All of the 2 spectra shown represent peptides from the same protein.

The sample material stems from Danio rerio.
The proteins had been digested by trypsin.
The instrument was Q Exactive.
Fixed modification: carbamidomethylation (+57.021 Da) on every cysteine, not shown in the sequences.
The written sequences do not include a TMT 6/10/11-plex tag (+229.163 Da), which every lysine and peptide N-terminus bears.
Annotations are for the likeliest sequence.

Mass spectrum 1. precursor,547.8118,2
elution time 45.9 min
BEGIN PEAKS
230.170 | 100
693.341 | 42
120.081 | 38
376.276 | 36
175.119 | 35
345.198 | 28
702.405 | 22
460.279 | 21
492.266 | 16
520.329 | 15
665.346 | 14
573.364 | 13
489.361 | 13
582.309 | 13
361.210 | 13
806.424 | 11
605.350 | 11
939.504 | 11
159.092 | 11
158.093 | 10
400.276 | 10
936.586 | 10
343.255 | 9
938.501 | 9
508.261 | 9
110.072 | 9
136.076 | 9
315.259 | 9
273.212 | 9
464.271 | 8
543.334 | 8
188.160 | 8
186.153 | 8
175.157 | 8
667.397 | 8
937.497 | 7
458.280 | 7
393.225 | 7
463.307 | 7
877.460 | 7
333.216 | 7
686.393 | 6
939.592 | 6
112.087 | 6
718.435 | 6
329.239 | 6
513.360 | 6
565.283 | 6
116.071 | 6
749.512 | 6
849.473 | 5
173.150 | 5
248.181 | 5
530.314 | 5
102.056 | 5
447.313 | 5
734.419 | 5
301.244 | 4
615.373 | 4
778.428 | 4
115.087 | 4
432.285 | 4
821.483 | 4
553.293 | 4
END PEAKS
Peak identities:
- y(1) +R, 175.119
- y(3) +FA, 393.225
- y(6) +VIE, 734.419
- b(1) +M, 361.210
- b(2) +V, 460.279
- b(3) +I, 573.364
- b(4) +E, 702.405
- b(5) +F, 849.473
- y(1)-NH3, 158.093
- a(1), 333.216
- a(2), 432.285
- a(5), 821.483
- imm. E, 102.056
- imm. R-NH3, 112.087
- imm. F, 120.081
- tag ion, 230.170
Best match: MVIEFAR (confident)

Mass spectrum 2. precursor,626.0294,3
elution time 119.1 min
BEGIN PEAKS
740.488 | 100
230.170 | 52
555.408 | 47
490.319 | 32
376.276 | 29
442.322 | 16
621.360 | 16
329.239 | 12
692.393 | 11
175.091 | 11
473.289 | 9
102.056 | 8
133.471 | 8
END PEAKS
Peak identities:
- y(1) +K, 376.276
- y(2) +N, 490.319
- y(3) +M, 621.360
- y(4) +A, 692.393
- b(1) +V, 329.239
- b(2) +I, 442.322
- b(3) +L, 555.408
- b(5) +AN, 740.488
- y(2)-NH3, 473.289
- imm. E, 102.056
- tag ion, 230.170
Best match: VILANLEAMAMNK (confident)

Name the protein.
Beta-hexosaminidase (hexb, A0A8M2BJ34).

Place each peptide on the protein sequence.
VILANLEAMAMNK (200-212), MVIEFAR (256-262).

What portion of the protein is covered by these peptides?
20 of 542 residues, which is 4%.